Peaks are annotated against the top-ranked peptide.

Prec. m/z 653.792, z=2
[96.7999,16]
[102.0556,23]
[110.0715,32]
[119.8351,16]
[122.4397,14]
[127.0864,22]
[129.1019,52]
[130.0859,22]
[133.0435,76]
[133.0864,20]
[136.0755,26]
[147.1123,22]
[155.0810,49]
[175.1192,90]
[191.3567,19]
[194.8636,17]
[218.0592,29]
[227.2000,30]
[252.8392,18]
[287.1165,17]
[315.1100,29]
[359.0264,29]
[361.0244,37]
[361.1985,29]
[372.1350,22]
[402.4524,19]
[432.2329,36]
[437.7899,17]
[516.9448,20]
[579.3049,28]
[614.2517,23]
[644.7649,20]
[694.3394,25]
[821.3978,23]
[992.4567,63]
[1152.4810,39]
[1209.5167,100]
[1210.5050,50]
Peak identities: 1209.5167: y10 | 175.1192: y1 | 133.0435: imm. C(cam) | 992.4567: y8 | 155.0810: b2 | 1152.4810: y9 | 432.2329: y3 | 361.1985: y2 | 218.0592: internal GC(cam) | 315.1100: b3 | 579.3049: y4 | 821.3978: y6 | 127.0864: a2 | 372.1350: b4 | 287.1165: a3
Interpretation: PGC(cam)GNQNFAWR
Confidence: near certain, 99%
Chemical formula: C56H79N19O16S | Matched intensity: 53% | Cleavages seen: 9 of 10 | Source protein: EWS RNA-binding protein 1 (Ewsr1, A0A140UHY3) | Position in protein: 533-543 | Species: Rattus norvegicus | Observed mass: 1305.569 Da | Termini: one end was not made by the enzyme

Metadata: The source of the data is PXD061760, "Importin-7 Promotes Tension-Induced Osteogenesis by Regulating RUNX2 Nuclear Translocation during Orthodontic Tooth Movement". The sample is from Rattus norvegicus. The sample: material: bone marrow mesenchymal stem cells (lysate); pull-down: anti-IPO7 antibody; extract: immunoprecipitate. Peptides were produced with trypsin as the protease. Acquisition instrument: Q Exactive. The software merged each recognised isotope cluster into one peak at charge 1.